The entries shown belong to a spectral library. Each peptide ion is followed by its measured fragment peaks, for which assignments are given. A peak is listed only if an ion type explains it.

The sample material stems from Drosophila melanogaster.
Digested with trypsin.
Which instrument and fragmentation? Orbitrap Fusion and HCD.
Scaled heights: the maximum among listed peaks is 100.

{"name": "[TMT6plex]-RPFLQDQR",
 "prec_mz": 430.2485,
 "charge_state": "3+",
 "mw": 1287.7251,
 "mass_to_charge": [112.087, 120.081, 158.092, 175.119, 230.170, 285.167, 286.150, 303.177, 315.699, 372.241, 436.271, 493.784, 546.262, 613.366, 659.347, 726.448, 903.467],
 "ab": [20, 14, 15, 59, 68, 7, 21, 100, 11, 7, 14, 57, 12, 34, 9, 11, 9],
 "ion": ["R-NH3 immonium", "F immonium", "y1-NH3", "y1", "tag ion", "y2-H2O", "y2-NH3", "y2", "b3(2+)", "b4(2+)", "b5(2+)", "b6(2+)", "y4", "b3-NH3", "y5", "b4-NH3", "y7"]}
P(correct): 0.99

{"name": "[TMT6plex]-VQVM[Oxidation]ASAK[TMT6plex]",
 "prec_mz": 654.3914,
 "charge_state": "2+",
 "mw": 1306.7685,
 "mass_to_charge": [230.169, 301.243, 329.238, 376.276, 429.302, 447.312, 457.296, 528.370, 534.344, 556.365, 605.382, 622.392, 639.400, 688.418, 710.440, 787.486, 797.470, 868.511, 915.545],
 "ab": [41, 20, 17, 9, 4, 9, 22, 33, 8, 11, 8, 100, 4, 21, 8, 8, 5, 3, 13],
 "ion": ["tag ion", "a1", "b1", "y1", "a2", "y2", "b2", "a3", "y3", "b3", "y4", "p-CH4SO(2+)", "b4-CH4SO", "y5-CH4SO", "b5-CH4SO", "y6-CH4SO", "b6-CH4SO", "b7-CH4SO", "y7-CH4SO"]}
P(correct): 0.99

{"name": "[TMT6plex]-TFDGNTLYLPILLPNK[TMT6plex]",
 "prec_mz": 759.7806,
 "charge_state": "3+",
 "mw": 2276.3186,
 "mass_to_charge": [120.081, 136.076, 183.149, 211.144, 230.169, 294.189, 324.228, 331.219, 376.276, 490.319, 587.371, 593.315, 700.453, 764.383, 847.415, 865.427, 978.506, 1141.576, 1254.655],
 "ab": [26, 55, 36, 20, 34, 8, 16, 8, 69, 10, 100, 13, 17, 11, 27, 44, 28, 34, 9],
 "ion": ["F immonium", "Y immonium", "internal LP-CO", "internal LP", "tag ion", "y3(2+)", "internal LPI", "b1", "y1", "y2", "y3", "b3", "y4", "b5", "b6-H2O", "b6", "b7", "b8", "b9"]}
P(correct): 0.99

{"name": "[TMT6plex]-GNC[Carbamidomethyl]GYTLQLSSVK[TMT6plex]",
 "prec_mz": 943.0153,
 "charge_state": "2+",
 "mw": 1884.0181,
 "mass_to_charge": [230.169, 376.276, 618.286, 649.408, 882.400, 890.553, 995.482, 1123.544],
 "ab": [100, 28, 23, 37, 19, 23, 25, 25],
 "ion": ["tag ion", "y1", "b4", "y4", "b6", "y6", "b7", "b8"]}
P(correct): 0.99

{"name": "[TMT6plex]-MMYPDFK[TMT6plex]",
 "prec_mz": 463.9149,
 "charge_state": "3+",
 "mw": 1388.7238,
 "mass_to_charge": [120.081, 136.075, 230.169, 333.215, 361.211, 376.275, 492.251, 523.345, 655.315],
 "ab": [24, 62, 22, 18, 66, 39, 100, 66, 24],
 "ion": ["F immonium", "Y immonium", "tag ion", "a1", "b1", "y1", "b2", "y2", "b3"]}
P(correct): 0.98